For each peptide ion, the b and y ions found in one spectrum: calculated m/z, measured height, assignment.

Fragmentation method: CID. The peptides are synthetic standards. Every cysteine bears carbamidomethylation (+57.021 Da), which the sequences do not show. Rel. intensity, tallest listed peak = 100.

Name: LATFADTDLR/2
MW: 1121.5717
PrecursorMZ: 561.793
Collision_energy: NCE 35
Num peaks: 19
175.119 2 y1
185.128 9 b2
286.176 13 b3
288.203 35 y2
345.674 2 y6 2+
403.230 11 y3
419.209 3 y7 2+
433.245 13 b4
469.733 100 y8 2+
504.282 38 b5
505.251 35 y9 2+
619.309 49 b6
690.342 74 y6
720.356 4 b7
835.383 21 b8
837.410 38 y7
938.458 53 y8
948.467 3 b9
1009.495 5 y9

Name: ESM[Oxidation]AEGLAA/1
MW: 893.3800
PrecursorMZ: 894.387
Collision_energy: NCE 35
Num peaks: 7
460.240 2 y5
531.277 3 y6
564.197 6 b5
621.218 3 b6
678.313 2 y7
734.303 76 b7
805.340 100 b8

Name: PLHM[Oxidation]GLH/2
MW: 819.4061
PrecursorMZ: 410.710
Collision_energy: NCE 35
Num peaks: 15
156.077 74 y1
211.144 27 b2
269.161 5 y2
276.634 4 b5 2+
305.642 86 y5 2+
326.182 15 y3
333.176 10 b6 2+
348.203 18 b3
362.184 27 y6 2+
473.218 33 y4
495.238 11 b4
552.260 4 b5
610.277 100 y5
665.344 58 b6
723.361 9 y6

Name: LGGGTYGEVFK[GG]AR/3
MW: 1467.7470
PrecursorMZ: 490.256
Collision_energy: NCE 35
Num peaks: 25
171.113 9 b2
175.119 6 y1
228.134 3 b3
244.651 2 y3 2+
246.156 18 y2
285.156 1 b4
318.185 25 y4 2+
367.719 29 y5 2+
386.203 4 b5
432.240 2 y6 2+
460.751 11 y7 2+
542.283 12 y8 2+
549.267 5 b6
592.807 13 y9 2+
606.288 1 b7
612.306 6 b11 2+
621.317 11 y10 2+
635.362 60 y4
647.825 2 b12 2+
649.828 73 y11 2+
678.339 100 y12 2+
734.431 10 y5
735.331 35 b8
834.399 12 b9
920.495 2 y7

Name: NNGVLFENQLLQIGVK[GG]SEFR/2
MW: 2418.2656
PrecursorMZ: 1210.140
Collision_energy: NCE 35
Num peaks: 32
451.230 2 y3
498.267 2 b5
538.262 16 y4
774.378 2 b7
780.400 33 y5
823.455 1 y13 2+
879.468 11 y6
888.421 4 b8
936.490 100 y7
941.513 1 b16 2+
961.510 5 y15 2+
1016.480 5 b9
1018.052 13 y16 2+
1049.574 45 y8
1067.586 3 y17 2+
1096.097 12 y18 2+
1129.564 7 b10
1153.119 9 y19 2+
1177.632 51 y9
1242.648 6 b11
1290.716 28 y10
1370.706 10 b12
1403.801 15 y11
1483.790 17 b13
1531.859 6 y12
1540.812 2 b14
1639.880 5 b15
1645.902 15 y13
1774.945 14 y14
1882.018 5 b16
1922.013 9 y15
1969.050 1 b17

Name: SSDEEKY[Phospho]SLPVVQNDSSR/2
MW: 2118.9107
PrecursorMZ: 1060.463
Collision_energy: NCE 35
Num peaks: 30
349.183 7 y3
419.141 1 b4
464.210 1 y4
548.183 2 b5
560.216 1 b9 2+
578.253 7 y5
658.276 3 b11 2+
676.278 4 b6
706.311 20 y6
771.840 1 b13 2+
786.875 12 y13 2+
805.380 25 y7
851.396 2 y14 2+
904.448 8 y8
915.917 6 y15 2+
919.308 12 b7
929.891 2 b16 2+
973.431 10 y16 2+
1001.501 100 y9
1006.340 7 b8
1016.947 3 y17 2+
1114.585 8 y10
1119.424 30 b9
1201.617 12 y11
1216.477 2 b10
1315.545 5 b11
1414.614 8 b12
1444.647 7 y12
1542.672 3 b13
1771.742 1 b15

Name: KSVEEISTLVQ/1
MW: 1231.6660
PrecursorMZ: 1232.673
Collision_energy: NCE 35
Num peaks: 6
573.288 7 b5
686.372 40 b6
773.404 20 b7
874.452 20 b8
987.536 80 b9
1086.604 100 b10